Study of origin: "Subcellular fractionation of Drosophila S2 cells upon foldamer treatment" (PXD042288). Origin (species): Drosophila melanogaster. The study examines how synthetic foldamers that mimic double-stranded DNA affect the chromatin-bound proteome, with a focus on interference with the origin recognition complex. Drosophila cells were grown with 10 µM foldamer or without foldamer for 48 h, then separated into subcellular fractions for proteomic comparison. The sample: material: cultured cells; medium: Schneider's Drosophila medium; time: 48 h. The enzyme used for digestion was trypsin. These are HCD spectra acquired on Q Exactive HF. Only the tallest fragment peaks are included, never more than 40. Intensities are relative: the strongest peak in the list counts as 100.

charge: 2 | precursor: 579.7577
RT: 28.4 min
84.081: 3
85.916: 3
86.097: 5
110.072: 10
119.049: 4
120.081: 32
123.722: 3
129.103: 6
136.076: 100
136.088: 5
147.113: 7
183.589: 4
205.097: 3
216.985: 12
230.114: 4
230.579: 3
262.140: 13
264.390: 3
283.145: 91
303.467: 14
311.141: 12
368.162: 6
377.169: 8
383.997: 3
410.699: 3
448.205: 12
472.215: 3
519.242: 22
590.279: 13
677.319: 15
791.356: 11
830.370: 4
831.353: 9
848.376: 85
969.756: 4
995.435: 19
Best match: YFGNSAAADDK
Est. probability: 0.99
Calculated mass: 1157.4989 Da
Precursor error: +1.7 ppm
Neutral mass: 1157.501 Da
Fragment ions:
* 147.113 = y1
* 262.140 = y2
* 377.169 = y3
* 448.205 = y4
* 519.242 = y5
* 590.279 = y6
* 677.319 = y7
* 791.356 = y8
* 848.376 = y9
* 995.435 = y10
* 311.141 = b2
* 368.162 = b3
* 129.103 = y1-H2O
* 830.370 = y9-H2O
* 831.353 = y9-NH3
* 283.145 = a2
* 205.097 = FG internal
* 230.114 = SAA internal
* 84.081 = imm K-NH3
* 120.081 = imm F
* 136.076 = imm Y